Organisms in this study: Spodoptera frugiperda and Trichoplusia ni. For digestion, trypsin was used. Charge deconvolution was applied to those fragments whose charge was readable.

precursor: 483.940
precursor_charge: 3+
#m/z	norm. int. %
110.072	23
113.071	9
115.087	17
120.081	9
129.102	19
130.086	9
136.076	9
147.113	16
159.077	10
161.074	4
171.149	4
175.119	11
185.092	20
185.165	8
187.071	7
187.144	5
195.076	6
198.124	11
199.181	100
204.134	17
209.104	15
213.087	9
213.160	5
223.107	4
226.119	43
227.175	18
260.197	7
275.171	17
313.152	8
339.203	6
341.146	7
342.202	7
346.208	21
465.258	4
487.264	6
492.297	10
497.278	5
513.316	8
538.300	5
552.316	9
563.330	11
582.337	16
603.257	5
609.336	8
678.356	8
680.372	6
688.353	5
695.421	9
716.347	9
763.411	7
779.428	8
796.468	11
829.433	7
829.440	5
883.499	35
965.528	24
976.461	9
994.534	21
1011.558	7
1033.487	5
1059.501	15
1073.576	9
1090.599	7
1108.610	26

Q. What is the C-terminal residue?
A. It is lysine (K).

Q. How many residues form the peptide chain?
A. 14 amino acid residues.

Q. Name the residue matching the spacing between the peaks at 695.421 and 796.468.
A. With a residue mass of 101.048, threonine (T) matches the gap of 101.047.

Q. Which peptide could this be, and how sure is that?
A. LIDPQSTLVHAAGK, probability 0.99

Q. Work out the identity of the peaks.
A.
  110.072 imm(H)
  129.102 y1-H2O
  130.086 y1-NH3
  147.113 y1
  185.092 DP-CO internal
  185.165 LV-CO internal
  198.124 PQ-CO internal
  199.181 a2
  204.134 y2
  209.104 HA internal
  213.087 DP internal
  213.160 LV internal
  226.119 PQ internal
  227.175 b2
  275.171 y3
  313.152 PQS internal
  341.146 DPQ internal
  342.202 b3
  346.208 y4
  497.278 y10-H2O(2+)
  582.337 y6
  695.421 y7
  796.468 y8
  883.499 y9
  994.534 y10-NH3
  1011.558 y10
  1090.599 y11-H2O
  1108.610 y11

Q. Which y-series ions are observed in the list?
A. y1, y2, y3, y4, y6, y7, y8, y9, y10 and y11.

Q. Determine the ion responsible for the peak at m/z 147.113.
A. Ion: y1. m/z: 147.113. Corresponds to the last residue (K), charge 1+.

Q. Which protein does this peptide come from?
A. Uncharacterized protein LOC118277469 isoform X1 (LOC118277469, A0A9R0EX24, Spodoptera frugiperda), residues 4618 to 4631; number of other genes with the same peptide: 1.

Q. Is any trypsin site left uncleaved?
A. Count: 0.